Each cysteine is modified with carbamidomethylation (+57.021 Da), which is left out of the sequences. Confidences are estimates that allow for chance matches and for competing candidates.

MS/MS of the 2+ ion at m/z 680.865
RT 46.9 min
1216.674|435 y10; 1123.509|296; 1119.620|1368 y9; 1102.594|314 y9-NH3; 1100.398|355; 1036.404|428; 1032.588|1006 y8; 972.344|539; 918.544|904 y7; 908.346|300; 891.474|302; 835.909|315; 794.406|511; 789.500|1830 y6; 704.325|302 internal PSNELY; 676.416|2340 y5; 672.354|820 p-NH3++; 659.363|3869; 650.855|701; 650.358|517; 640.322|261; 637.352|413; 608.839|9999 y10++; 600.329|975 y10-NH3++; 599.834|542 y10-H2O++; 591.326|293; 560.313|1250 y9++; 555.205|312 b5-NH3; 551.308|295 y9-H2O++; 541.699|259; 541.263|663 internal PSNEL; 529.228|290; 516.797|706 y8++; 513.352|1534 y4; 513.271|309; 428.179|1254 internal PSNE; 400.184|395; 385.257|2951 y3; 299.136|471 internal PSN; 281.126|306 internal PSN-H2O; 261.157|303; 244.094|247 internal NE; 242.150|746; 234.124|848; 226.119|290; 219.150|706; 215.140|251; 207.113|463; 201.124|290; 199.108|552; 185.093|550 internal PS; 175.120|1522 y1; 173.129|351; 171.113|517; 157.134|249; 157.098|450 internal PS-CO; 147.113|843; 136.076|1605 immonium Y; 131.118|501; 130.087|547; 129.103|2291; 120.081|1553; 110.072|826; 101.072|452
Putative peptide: [Carbamyl]-TPSNELYKPLR, probability 0.99
PTMs: carbamylation on the N-terminus; Calculated monoisotopic mass: 1359.7147 Da; Matched intensity: 60%; Bond coverage: 9 of 10; Source protein: Programmed cell death 6-interacting protein (PDCD6IP, Q8WUM4); Residues: 479-489; Neutral mass: 1359.715 Da

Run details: The biological source of the sample is Homo sapiens. Experimental condition: material: bladder tissue; method: LC-MS/MS, Q Exactive HF. Enzyme: trypsin. The experiment used HCD for fragmentation.